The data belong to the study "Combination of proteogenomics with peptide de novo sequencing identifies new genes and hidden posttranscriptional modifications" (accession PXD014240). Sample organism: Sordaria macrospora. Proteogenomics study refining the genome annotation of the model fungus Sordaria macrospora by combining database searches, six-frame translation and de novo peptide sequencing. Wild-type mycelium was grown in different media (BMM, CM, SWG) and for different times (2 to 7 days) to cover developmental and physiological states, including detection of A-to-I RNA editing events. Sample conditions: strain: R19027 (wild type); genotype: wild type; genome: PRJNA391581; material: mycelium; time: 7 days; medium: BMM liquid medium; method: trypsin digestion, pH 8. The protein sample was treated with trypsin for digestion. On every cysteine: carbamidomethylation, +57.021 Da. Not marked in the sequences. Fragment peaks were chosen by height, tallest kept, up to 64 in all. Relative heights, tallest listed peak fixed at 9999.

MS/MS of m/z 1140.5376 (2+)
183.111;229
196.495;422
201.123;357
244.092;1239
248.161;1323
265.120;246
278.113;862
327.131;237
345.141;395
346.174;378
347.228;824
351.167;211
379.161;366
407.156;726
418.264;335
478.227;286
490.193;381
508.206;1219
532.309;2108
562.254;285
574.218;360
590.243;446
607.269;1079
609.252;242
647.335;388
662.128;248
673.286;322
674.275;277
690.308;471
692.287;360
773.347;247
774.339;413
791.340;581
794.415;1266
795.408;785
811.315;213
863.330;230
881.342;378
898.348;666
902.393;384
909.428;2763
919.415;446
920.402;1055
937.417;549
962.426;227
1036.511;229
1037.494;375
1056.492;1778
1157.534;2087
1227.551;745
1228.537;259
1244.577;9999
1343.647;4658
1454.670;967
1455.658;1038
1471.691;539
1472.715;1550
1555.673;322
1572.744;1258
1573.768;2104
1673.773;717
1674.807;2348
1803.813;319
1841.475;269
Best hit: VTYNETTQVSTFDFDNAVTK
Confidence: 99%
Chemical formula: C100H150N24O37
Calculated mass: 2279.0594 Da
Bond coverage: 16 of 19
From protein: Aminopeptidase (SMACR_00380, A0A8S8ZP02)
Residues: 182-201
Precursor neutral mass: 2279.061 Da
Ions assigned: {"b2-H2O": 183.11, "b2": 201.12, "int(NE)": 244.09, "y2": 248.16, "int(YN)": 278.11, "int(NET-H2O)": 327.13, "int(NET)": 345.14, "b3-H2O": 346.17, "y3": 347.23, "int(TYN)": 379.16, "int(YNE)": 407.16, "y4": 418.26, "b4": 478.23, "y5": 532.31, "b5-NH3": 590.24, "b5": 607.27, "y6": 647.34, "b6-H2O": 690.31, "y7": 794.42, "y8": 909.43, "b8-H2O": 919.42, "b8-NH3": 920.40, "b8": 937.42, "b9": 1036.51, "y9": 1056.49, "y10": 1157.53, "y11-NH3": 1227.55, "y11": 1244.58, "y12": 1343.65, "y13-NH3": 1454.67, "y13": 1471.69, "y14": 1572.74, "y15": 1673.77}